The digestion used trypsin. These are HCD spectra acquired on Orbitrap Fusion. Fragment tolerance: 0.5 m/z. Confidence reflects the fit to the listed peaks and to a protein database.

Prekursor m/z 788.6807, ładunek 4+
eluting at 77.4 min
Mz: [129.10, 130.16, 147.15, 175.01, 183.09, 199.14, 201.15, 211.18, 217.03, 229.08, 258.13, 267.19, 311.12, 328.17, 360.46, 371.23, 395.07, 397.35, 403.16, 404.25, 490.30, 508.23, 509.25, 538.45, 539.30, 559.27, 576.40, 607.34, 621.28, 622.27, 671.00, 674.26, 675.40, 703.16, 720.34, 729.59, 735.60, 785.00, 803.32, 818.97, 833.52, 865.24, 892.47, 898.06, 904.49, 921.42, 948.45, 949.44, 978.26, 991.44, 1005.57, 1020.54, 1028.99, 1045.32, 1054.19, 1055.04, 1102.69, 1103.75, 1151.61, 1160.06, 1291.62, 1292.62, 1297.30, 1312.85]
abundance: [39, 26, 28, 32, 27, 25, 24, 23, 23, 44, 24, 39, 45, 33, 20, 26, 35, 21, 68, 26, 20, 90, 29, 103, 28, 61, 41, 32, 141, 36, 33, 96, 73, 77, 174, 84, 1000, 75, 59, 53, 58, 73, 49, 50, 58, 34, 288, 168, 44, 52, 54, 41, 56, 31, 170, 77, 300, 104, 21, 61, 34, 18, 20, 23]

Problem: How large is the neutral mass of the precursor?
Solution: The expression (m/z − 1.00728) × 4 evaluates to 3150.694 Da.

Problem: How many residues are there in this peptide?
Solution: The peptide is 28 residues long.

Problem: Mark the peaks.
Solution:
- y1 +K, 147.15
- y5, 576.40
- y12, 1291.62
- y16 2+, 904.49
- y19 2+ +PSD, 1054.19
- y20 2+ +P, 1102.69
- y20 3+, 735.60
- y21 2+ +D, 1160.06
- b2 +HE, 267.19
- b3 +Q, 395.07
- b4 +I, 508.23
- b5 +L, 621.28
- b5 2+, 311.12
- b6 +V, 720.34
- b7 +L, 833.52
- b8 +D, 948.45
- b13 2+, 729.59
- y1-H2O, 129.10
- y5-NH3, 559.27
- b4-H2O, 490.30
- b4 isotope, 509.25
- b5 isotope, 622.27
- b8 isotope, 949.44
- y12 isotope, 1292.62

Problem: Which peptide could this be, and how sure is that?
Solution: HEQILVLDPPSDLKFKGPFTDVVTTNLK
ID confidence: 0.99
Also possible: none found

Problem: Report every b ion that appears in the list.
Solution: b2, b3, b4, b5, b6, b7, b8 and b13.

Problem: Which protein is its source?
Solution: Vesicle-associated membrane protein-associated protein A (Vapa, Q9WV55), residues 11 to 38.